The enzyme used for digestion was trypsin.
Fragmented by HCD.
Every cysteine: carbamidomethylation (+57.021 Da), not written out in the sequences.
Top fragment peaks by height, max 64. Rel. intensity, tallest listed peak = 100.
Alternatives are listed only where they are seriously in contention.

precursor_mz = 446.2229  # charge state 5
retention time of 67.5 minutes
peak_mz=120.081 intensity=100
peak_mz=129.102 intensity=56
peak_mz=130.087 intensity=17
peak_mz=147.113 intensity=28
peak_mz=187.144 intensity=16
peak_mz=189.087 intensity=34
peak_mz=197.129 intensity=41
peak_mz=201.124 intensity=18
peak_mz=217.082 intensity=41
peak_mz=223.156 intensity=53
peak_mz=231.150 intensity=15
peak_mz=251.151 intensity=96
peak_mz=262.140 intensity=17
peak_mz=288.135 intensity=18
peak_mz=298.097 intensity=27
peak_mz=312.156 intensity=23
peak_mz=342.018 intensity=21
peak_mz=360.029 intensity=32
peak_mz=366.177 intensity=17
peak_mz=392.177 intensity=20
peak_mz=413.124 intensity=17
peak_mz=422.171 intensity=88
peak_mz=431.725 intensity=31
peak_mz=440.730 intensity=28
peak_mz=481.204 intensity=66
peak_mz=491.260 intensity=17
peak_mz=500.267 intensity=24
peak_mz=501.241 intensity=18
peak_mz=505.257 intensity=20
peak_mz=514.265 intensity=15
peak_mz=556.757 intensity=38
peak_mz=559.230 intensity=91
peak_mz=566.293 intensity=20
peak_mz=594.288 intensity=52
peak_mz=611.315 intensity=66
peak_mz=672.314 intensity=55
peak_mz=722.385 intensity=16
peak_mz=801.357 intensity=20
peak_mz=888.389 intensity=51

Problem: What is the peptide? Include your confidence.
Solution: HLDDLKGTFAQLSELHCDK
Confidence: near certain, 99%

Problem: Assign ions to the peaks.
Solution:
mz,ion
147.11,y1
262.14,y2
422.17,y3
559.23,y4
672.31,y5
801.36,y6
888.39,y7
501.24,y8 2+
251.15,b2
366.18,b3
481.20,b4
594.29,b5
722.39,b6
440.73,b8 2+
514.27,b9 2+
129.10,y1-H2O
130.09,y1-NH3
392.18,y6-H2O 2+
556.76,y9-NH3 2+
431.73,b8-H2O 2+
505.26,b9-H2O 2+
223.16,a2
566.29,a5
189.09,internal SE-CO
201.12,internal LS
217.08,internal SE
298.10,internal HC
413.12,internal HCD
120.08,F immonium

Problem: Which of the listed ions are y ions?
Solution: y1, y2, y3, y4, y5, y6, y7 and y8.